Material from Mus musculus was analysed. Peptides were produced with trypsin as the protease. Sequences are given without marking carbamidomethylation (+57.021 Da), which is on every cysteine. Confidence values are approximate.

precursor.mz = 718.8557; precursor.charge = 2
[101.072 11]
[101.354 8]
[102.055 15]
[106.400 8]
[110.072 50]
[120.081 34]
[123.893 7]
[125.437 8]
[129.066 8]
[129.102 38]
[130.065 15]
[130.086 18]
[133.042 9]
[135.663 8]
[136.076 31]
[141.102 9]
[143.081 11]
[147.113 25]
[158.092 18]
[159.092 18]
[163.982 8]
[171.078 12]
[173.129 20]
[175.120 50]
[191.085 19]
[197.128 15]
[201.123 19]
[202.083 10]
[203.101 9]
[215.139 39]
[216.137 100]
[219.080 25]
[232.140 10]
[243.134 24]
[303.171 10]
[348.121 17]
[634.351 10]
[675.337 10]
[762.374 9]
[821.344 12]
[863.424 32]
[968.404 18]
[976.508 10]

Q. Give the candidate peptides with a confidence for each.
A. SMELLTSSLNEGR, 0.99

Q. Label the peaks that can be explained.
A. y1 (175.12) | y8 (863.42) | b2 (219.08) | a2 (191.09) | y1-17 (158.09) | b3 (348.12) | imm E (102.06) | y9 (976.51) | y2 (232.14) | b6 (675.34) | b7 (762.37)

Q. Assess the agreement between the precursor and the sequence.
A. Calculated m/z 718.8561 implies an error of -0.6 ppm.

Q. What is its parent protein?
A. Elongation factor-like GTPase 1 (Efl1, Q8C0D5), residues 775 to 787.

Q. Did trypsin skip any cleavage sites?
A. None were missed.